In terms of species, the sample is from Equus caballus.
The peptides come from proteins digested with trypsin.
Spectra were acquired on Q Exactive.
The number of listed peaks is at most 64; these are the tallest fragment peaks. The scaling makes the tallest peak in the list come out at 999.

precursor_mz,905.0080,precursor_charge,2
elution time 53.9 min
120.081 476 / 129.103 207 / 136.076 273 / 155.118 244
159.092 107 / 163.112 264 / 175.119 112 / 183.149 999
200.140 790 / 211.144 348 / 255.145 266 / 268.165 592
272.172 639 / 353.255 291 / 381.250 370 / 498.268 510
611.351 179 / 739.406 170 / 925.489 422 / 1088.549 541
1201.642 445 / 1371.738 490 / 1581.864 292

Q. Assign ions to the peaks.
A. y1 +R 175.119, y2 +P 272.172, y4 +PE 498.268, y5 +L 611.351, y6 +Q 739.406, y7 +W 925.489, y8 +Y 1088.549, y9 +L 1201.642, y11 +GL 1371.738, y13 +PI 1581.864, y2-NH3 255.145, a2 200.140, internal IP-CO 183.149, internal IP 211.144, internal PIG 268.165, internal IPIG 381.250, imm. Y 136.076, imm. W 159.092

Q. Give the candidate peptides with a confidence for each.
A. NIPIGLLYWQLPEPR (confidence 0.99)